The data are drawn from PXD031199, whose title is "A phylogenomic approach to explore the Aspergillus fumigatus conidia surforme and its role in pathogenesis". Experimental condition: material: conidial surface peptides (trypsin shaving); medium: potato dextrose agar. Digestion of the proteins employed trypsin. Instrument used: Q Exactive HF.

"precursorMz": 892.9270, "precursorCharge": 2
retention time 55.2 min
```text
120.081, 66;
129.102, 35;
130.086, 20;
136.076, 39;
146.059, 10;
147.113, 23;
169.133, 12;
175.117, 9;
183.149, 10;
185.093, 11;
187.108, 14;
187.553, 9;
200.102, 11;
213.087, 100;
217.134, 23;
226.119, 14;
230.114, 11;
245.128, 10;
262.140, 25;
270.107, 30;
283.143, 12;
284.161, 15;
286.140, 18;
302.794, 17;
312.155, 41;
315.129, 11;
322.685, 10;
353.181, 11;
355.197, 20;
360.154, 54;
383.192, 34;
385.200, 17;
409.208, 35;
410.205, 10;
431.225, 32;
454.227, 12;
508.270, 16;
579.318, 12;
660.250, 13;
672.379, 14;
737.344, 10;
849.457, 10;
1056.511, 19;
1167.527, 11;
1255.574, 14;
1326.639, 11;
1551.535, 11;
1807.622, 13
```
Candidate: FPDVAAQAENYAVFDK, 0.99
Mods: none
Mass error: -1.3 ppm
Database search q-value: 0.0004
Precursor neutral mass: 1783.839 Da
Termini: one end was not made by the enzyme
Assigned peaks: {"imm F": 120.081, "b3": 360.154, "PDV internal": 312.155, "imm Y": 136.076, "y1-H2O": 129.102, "y3": 409.208, "PDVA internal": 383.192, "y2": 262.140, "y1": 147.113, "a2": 217.134, "y1-NH3": 130.086, "y9": 1056.511, "DVA internal": 286.140, "y4": 508.270, "y11": 1255.574, "y5": 579.318, "PDVAA internal": 454.227, "AEN internal": 315.129, "y12": 1326.639, "y10-NH3": 1167.527, "b2": 245.128}